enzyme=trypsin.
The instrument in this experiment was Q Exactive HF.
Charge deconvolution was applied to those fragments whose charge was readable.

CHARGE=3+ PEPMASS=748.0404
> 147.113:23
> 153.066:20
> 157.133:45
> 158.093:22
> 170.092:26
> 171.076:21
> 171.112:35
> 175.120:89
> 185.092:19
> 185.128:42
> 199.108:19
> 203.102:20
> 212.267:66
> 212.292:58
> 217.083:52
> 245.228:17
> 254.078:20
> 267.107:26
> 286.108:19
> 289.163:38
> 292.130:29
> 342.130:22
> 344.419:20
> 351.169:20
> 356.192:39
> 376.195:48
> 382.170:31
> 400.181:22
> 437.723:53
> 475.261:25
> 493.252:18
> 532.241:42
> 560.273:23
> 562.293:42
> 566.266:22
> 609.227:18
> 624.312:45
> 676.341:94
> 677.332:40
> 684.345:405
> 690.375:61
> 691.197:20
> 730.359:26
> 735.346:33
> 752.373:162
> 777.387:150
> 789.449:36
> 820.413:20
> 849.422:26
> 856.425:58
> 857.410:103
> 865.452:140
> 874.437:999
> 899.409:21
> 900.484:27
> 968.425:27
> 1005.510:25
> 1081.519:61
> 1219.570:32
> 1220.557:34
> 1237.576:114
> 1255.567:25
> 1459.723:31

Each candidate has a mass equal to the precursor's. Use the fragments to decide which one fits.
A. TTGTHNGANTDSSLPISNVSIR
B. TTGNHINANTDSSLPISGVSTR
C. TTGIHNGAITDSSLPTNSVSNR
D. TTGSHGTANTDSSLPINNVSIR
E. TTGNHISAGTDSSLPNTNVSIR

C: TTGIHNGAITDSSLPTNSVSNR.

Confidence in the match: 99%
Peak annotations: {"157.13": "int. AI-CO", "158.09": "y1-NH3", "171.11": "int. GI", "175.12": "y1", "185.09": "b2-H2O", "185.13": "int. AI", "199.11": "int. PT", "203.10": "b2", "217.08": "int. TD", "289.16": "y2", "356.19": "int. NGAI", "376.20": "y3", "400.18": "int. PTNS", "437.72": "y8^2", "475.26": "y4", "562.29": "y5", "624.31": "b6", "676.34": "y6", "735.35": "b8-NH3", "752.37": "b8", "777.39": "y7", "856.43": "y8-H2O", "857.41": "y8-NH3", "865.45": "b9", "874.44": "y8", "1081.52": "b11", "1237.58": "b13-H2O"}